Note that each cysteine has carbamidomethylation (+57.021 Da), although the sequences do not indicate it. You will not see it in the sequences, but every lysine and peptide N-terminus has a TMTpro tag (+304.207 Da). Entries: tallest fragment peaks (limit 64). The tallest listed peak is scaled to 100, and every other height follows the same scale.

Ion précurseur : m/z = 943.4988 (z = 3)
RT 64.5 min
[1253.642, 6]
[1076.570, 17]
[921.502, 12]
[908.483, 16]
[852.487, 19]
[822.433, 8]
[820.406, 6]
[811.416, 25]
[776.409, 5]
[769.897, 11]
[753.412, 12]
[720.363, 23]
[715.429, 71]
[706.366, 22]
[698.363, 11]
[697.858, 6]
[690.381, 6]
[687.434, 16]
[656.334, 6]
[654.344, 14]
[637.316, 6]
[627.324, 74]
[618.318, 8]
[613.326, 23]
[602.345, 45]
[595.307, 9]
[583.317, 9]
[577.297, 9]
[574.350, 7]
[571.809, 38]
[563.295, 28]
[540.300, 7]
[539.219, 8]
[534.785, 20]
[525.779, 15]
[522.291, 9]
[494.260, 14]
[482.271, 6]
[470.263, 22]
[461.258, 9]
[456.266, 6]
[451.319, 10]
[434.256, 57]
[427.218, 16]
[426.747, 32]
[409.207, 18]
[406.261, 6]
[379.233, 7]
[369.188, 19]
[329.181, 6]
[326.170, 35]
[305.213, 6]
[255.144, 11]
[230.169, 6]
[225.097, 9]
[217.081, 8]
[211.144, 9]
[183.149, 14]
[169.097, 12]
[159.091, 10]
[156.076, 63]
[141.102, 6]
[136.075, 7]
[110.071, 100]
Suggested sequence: EPAIHSEGQWVTLPAPLDTINVH
Probability correct: 0.99
Mods: only the fixed ones | Chemical formula: C122[13C]7H199N31[15N]2O38 | Error: -3.0 ppm | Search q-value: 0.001 | Observed mass: 2827.475 Da | Residues whose order the peaks leave open: P2-A3, T12-L13, P14-A15, P16-D18
Annotation: 156.076: y1; 255.144: y2; 369.188: y3; 482.271: y4; 583.317: y5; 908.483: y8; 1076.570: y10; 434.256: b1; 602.345: b3; 715.429: b4; 852.487: b5; 426.747: b5 2+; 470.263: b6 2+; 534.785: b7 2+; 563.295: b8 2+; 1253.642: b9; 627.324: b9 2+; 720.363: b10 2+; 769.897: b11 2+; 921.502: b6-H2O; 461.258: b6-H2O 2+; 525.779: b7-H2O 2+; 618.318: b9-H2O 2+; 406.261: a1; 574.350: a3; 687.434: a4; 141.102: internal PA-CO; 169.097: internal PA; 183.149: internal LP-CO; 211.144: internal LP; 217.081: internal SE; 225.097: internal HS; 326.170: internal PLD; 329.181: internal TIN; 379.233: internal LPAP; 427.218: internal PLDT; 494.260: internal PAPLD; 540.300: internal PLDTI; 595.307: internal PAPLDT; 654.344: internal PLDTIN; 110.071: imm(H); 159.091: imm(W); 305.213: tag ion

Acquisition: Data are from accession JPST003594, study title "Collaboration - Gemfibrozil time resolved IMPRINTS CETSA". The specimen is from Homo sapiens. Conditions of this sample: strain: PC3; fraction: 8. Proteolysis: trypsin. The mass spectrometer used was Q Exactive, with HCD as the fragmentation method.